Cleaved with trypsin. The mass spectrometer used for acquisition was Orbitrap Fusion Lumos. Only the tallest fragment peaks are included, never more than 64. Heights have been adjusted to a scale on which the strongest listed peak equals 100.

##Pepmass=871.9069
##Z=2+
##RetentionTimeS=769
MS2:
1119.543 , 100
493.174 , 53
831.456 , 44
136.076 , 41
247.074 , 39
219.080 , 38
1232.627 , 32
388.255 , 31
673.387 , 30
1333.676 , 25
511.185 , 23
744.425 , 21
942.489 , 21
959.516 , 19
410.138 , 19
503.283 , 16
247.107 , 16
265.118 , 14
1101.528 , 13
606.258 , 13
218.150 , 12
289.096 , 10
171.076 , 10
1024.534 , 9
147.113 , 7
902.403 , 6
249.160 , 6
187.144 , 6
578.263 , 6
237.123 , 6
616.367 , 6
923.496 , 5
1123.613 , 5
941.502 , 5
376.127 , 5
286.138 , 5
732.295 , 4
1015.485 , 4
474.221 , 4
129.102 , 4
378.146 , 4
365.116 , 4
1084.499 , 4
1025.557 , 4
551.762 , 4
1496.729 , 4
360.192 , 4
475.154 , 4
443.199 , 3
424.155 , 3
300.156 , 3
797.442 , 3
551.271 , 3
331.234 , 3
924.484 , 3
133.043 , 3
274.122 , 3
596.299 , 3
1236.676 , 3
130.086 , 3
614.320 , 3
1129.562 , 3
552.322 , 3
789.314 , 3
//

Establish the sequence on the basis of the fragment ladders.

In neutral form, the 2+ precursor at m/z 871.9069 has a mass of 1741.799 Da.

We read the y series from the C-terminus, starting from water plus a proton (19.018):
y1 147.113: +128.095 = K
y2 218.150: +71.037 = A
y3 331.234: +113.084 = L/I
y4 388.255: +57.021 = G
y5 503.283: +115.028 = D
y6 616.367: +113.084 = L/I
y7 673.387: +57.020 = G
y8 744.425: +71.038 = A
y9 831.456: +87.031 = S
y10 959.516: +128.060 = Q
y11 1119.543: +160.027 = C(+57.02)
y12 1232.627: +113.084 = L/I
y13 1333.676: +101.049 = T
y14 1496.729: +163.053 = Y
Intact peptide (MH+) less the final y ion: 246.08 = perhaps D + M (order unknown)

We read the b series from the N-terminus, starting from a proton (1.007):
b2 247.074: +246.067 = perhaps D + M (order unknown)
b3 410.138: +163.064 = Y
b4 511.185: +101.047 = T

Putting the steps together: [gap 246.067]YTLC[Carbamidomethyl]QSAGLDGLAK. This is not a full sequence. Any L could be I.

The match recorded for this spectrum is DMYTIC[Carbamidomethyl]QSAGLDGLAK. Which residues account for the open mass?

DM weighs 246.067, for the gap of 246.067.
Its calculated mass is 1741.802 Da, and the precursor gives 1741.799.

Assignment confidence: 99%
Fragment assignments: 129.102: y1-H2O, 130.086: y1-NH3, 133.043: immonium C(cam), 136.076: immonium Y, 147.113: y1, 218.150: y2, 219.080: a2, 237.123: int(YT-CO), 247.074: b2, 247.107: int(YT-H2O), 265.118: int(YT), 274.122: int(IC[Carbamidomethyl]), 286.138: int(GLD), 289.096: int(C[Carbamidomethyl]Q), 331.234: y3, 376.127: int(C[Carbamidomethyl]QS), 388.255: y4, 410.138: b3, 493.174: b4-H2O, 503.283: y5, 511.185: b4, 551.271: y11-H2O++, 551.762: y11-NH3++, 606.258: b5-H2O, 616.367: y6, 673.387: y7, 744.425: y8, 831.456: y9, 941.502: y10-H2O, 942.489: y10-NH3, 959.516: y10, 1101.528: y11-H2O, 1119.543: y11, 1232.627: y12, 1333.676: y13, 1496.729: y14